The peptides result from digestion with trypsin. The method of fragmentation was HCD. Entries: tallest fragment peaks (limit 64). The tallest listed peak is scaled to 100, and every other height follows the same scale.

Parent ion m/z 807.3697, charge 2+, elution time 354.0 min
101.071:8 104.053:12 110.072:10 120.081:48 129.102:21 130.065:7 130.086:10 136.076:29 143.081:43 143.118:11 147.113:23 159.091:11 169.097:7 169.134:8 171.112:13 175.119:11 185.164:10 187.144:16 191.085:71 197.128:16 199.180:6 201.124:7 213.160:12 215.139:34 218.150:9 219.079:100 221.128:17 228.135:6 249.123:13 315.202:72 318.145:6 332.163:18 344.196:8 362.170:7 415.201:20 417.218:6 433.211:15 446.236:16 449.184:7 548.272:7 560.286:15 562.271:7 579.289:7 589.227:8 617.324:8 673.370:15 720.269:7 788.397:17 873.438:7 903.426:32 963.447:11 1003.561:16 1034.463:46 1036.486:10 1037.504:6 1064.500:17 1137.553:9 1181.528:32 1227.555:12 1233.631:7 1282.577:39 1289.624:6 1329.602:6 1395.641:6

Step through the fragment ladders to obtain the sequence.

Neutral mass 1612.725 Da (precursor m/z 807.3697, 2+).

Starting from water plus a proton (19.018), the y series reads from the C-terminus:
y1 147.113: +128.095 = K
y2 218.150: +71.037 = A
y3 315.202: +97.052 = P
y5 560.286: +245.084 = a gap that could be M + N
y6 673.370: +113.084 = L/I
y7 788.397: +115.027 = D
y8 903.426: +115.029 = D
y9 1034.463: +131.037 = M
y10 1181.528: +147.065 = F
y11 1282.577: +101.049 = T
MH+ exceeds the last y ion by 331.16, corresponding to unidentified residues

Beginning at a proton (1.007), read the b ions from the N-terminus:
b2 219.079: +218.072 = a gap that could be A + M(+15.99), or M + S
b3 332.163: +113.084 = L/I
b4 433.211: +101.048 = T

Result: <218.072>LTFMDDL<245.084>PAK, incomplete where a mass is shown. Any L could be I.

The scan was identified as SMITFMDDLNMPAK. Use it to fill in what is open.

- SM: calculated 218.073, observed 218.072
- NM: calculated 245.083, observed 245.084
The whole peptide comes to 1612.730 Da, against 1612.725 measured.

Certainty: confident, 99%
Annotation:
Imm-M 104.053
Imm-F 120.081
y1-H2O 129.102
y1-NH3 130.086
y1 147.113
int PA 169.097
int IT-CO 187.144
a2 191.085
int IT-H2O 197.128
y2-NH3 201.124
int IT 215.139
y2 218.150
b2 219.079
int TF-CO 221.128
int LN 228.135
int TF 249.123
y3 315.202
b3 332.163
b4-H2O 415.201
b4 433.211
y5 560.286
b5-H2O 562.271
y6 673.370
y7 788.397
y8 903.426
y9 1034.463
y10 1181.528
y11 1282.577